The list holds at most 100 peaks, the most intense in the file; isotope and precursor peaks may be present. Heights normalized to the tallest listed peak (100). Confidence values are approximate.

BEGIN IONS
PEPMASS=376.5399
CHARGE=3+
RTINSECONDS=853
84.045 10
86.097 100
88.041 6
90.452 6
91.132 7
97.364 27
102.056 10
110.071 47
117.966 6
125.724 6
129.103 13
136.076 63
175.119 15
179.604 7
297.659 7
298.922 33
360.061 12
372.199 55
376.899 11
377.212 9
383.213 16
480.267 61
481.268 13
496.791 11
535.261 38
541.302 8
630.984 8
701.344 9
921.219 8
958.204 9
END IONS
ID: RSQYLPHAR, probability 99%
PTMs: none | Molecular formula: C49H78N18O13 | Theoretical neutral mass: 1126.5996 Da | Share of listed intensity explained: 66% | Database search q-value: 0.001 | Taxon: Paracoccus denitrificans | Precursor neutral mass: 1126.598 Da | Residues the ladder does not order: R1-Q3, H7-A8
Peak identities:
m/z 175.119: y1
m/z 383.213: y3
m/z 480.267: y4
m/z 372.199: b3
m/z 535.261: b4
m/z 84.045: imm(Q-NH3)
m/z 86.097: imm(L/I)
m/z 110.071: imm(H)
m/z 136.076: imm(Y)
m/z 481.268: y4 isotope

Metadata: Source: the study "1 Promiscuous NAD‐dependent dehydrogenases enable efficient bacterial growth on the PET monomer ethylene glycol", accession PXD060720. The material is from Paracoccus denitrificans SD1. Experimental condition: material: cells. Digestion enzyme: trypsin. The peptide ions were fragmented by HCD; the mass spectrometer was Orbitrap Exploris 480.